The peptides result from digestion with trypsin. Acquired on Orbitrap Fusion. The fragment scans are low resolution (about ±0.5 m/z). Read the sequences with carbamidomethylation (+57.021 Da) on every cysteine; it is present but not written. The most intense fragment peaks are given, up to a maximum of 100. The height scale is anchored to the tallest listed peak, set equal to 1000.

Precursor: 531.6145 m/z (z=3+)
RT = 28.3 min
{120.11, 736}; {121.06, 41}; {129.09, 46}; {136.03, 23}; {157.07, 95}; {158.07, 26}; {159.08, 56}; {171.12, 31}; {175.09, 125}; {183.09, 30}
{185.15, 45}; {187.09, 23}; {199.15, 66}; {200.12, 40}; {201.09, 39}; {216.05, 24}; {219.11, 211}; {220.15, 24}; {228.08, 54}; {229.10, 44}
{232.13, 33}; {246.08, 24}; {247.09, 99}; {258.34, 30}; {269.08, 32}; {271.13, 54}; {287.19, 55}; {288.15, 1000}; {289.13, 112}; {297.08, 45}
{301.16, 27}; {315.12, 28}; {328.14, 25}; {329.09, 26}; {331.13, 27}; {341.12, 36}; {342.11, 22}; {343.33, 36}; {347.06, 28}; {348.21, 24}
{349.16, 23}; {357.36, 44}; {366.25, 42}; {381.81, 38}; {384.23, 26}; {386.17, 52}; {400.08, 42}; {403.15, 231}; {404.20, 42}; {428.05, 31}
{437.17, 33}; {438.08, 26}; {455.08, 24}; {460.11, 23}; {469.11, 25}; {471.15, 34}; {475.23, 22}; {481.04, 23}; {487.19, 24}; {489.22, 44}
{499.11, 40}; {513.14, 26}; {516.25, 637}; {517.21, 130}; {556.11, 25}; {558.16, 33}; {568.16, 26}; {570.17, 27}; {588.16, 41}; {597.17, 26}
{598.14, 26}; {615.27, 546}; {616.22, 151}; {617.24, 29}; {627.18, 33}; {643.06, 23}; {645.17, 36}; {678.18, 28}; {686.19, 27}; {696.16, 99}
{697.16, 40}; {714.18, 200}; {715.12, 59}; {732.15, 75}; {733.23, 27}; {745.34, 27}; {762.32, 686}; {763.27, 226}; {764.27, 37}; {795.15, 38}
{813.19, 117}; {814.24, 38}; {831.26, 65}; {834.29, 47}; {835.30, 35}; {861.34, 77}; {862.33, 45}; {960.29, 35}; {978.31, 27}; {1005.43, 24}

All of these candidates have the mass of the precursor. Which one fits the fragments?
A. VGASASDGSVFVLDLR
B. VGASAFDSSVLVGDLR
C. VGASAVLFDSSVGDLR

It is A, VGASASDGSVFVLDLR.

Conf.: near certain
What each peak is:
288.15  y2
120.11  Imm-F
762.32  y6
516.25  y4
615.27  y5
403.15  y3
763.27  y6 iso1
714.18  b9-18
616.22  y5 iso1
517.21  y4 iso1
175.09  y1
157.07  b2
861.34  y7
732.15  b9
831.26  b10
715.12  b9-18 iso1
228.08  b3
862.33  y7 iso1
297.08  b4-18
404.20  y3 iso1
588.16  b7
645.17  b8
315.12  b4
978.31  b11
733.23  b9 iso1
570.17  b7-18
1005.43  y9